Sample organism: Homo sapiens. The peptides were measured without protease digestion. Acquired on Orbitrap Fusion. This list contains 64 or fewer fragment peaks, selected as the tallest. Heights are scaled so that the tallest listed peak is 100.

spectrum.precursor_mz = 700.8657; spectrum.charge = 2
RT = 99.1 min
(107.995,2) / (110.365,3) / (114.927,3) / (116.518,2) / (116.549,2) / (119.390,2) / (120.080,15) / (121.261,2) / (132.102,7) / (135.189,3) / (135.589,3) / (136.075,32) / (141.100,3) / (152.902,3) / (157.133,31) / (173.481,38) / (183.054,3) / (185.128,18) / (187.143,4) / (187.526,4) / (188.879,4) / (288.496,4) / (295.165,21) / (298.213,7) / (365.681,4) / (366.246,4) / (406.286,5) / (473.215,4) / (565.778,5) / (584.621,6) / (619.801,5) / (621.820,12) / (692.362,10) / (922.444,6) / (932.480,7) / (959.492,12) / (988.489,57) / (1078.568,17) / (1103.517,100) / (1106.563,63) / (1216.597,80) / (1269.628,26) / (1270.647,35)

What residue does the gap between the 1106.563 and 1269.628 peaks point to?
They sit 163.065 apart, and that matches tyrosine (Y) (residue mass 163.063).

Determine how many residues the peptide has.
Its length is 12 residues.

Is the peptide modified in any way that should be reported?
None.

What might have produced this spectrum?
ALIDGFREGFYL
Match confidence: 99%
Lower-ranked matches: none

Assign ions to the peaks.
* 1103.52 = y9
* 1216.60 = y10
* 1106.56 = b10
* 988.49 = y8
* 136.08 = imm Y
* 157.13 = a2
* 1269.63 = b11
* 295.17 = y2
* 185.13 = b2
* 1078.57 = a10
* 120.08 = imm F
* 959.49 = b9
* 298.21 = b3
* 132.10 = y1

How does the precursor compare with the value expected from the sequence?
A theoretical m/z of 700.8641 puts the error at +2.3 ppm.

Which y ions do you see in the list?
y1, y2, y8, y9 and y10.